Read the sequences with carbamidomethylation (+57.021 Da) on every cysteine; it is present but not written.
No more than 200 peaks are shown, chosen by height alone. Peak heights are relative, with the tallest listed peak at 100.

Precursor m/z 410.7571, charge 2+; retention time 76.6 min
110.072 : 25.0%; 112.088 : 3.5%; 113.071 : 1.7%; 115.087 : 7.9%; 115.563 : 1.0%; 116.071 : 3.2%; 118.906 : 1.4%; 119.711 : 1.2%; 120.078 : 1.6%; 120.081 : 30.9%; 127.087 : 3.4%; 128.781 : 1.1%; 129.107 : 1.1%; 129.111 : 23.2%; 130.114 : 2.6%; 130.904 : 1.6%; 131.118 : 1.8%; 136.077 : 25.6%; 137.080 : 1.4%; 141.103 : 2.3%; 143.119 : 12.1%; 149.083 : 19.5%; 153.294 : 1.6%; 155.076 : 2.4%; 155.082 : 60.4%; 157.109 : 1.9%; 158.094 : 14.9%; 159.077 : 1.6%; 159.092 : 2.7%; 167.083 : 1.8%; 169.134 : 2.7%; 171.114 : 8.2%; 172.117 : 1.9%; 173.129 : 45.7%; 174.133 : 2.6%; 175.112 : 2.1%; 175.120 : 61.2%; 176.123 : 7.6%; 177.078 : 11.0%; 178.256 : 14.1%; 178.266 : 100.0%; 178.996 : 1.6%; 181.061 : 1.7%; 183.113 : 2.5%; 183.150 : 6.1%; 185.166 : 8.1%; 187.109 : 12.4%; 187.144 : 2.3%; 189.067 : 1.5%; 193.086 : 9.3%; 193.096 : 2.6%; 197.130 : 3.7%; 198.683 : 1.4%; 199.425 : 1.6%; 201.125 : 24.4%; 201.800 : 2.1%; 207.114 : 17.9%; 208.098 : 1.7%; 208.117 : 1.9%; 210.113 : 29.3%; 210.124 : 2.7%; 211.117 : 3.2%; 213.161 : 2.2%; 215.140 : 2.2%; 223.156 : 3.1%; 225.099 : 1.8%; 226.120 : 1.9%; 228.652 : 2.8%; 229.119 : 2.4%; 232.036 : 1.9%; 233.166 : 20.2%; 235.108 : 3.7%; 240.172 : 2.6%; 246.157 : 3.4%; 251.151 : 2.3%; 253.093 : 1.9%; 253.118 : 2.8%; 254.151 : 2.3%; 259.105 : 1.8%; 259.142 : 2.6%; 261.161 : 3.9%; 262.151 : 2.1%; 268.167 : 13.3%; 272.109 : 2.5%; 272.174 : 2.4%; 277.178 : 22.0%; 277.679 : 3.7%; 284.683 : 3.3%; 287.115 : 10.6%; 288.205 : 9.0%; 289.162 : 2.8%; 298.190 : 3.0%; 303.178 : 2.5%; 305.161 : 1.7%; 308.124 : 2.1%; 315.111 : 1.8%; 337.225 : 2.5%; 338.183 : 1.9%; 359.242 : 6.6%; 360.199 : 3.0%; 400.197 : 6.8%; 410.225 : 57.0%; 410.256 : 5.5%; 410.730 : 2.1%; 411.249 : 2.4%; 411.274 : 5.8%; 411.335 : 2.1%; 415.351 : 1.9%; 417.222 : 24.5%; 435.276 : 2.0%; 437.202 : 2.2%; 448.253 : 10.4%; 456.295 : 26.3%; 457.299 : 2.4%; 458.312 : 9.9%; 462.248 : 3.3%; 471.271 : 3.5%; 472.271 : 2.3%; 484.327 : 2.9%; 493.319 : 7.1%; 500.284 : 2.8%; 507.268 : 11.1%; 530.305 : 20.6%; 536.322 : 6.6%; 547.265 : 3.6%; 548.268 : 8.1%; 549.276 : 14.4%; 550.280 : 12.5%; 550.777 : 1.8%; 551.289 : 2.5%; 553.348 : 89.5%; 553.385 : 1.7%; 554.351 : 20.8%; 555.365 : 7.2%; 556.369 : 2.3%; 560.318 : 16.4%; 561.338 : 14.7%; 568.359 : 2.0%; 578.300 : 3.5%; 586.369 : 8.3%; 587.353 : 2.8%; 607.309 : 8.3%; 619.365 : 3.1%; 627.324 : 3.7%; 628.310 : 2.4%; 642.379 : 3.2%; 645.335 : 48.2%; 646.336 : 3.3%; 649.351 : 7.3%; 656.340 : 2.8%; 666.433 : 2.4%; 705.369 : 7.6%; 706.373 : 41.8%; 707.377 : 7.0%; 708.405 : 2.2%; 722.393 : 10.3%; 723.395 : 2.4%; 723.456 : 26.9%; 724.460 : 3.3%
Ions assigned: 112.09 -> imm R-NH3 | 127.09 -> a2 | 155.08 -> b2 | 157.11 -> y1-H2O | 158.09 -> y1-NH3 | 175.12 -> y1 | 176.12 -> y1 13C | 228.65 -> y4^2 | 240.17 -> a3 | 246.16 -> y2 | 268.17 -> b3 | 277.18 -> y5^2 | 277.68 -> y5^2 13C | 359.24 -> y3 | 456.30 -> y4 | 457.30 -> y4 13C | 536.32 -> y5-NH3 | 553.35 -> y5 | 554.35 -> y5 13C | 666.43 -> y6 | 723.46 -> y7 | 724.46 -> y7 13C
Proposed sequence: PGLPPLAR
Confidence: firm, 99%
Alternative assignments: none found
Molecular formula: C38H65N11O9 | Mass error: +3.6 ppm | Matched intensity: 27% | Cleavages seen: 7 of 7 | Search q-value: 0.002 | Protein match: Methionine aminopeptidase (map1, Q2K945) | Protein positions: 271-278 | Precursor neutral mass: 819.500 Da | Order taken from the database: none

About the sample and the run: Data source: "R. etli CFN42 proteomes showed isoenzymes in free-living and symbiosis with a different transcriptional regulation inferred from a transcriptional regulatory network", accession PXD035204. Derived from Rhizobium etli CFN 42. Conditions of this sample: strain: CFN42; material: bacteroids from root nodules; setting: symbiosis with Phaseolus vulgaris; time: 18 days post-inoculation. The proteins underwent trypsin digestion. The mass spectrometer used was LTQ, with HCD as the fragmentation method.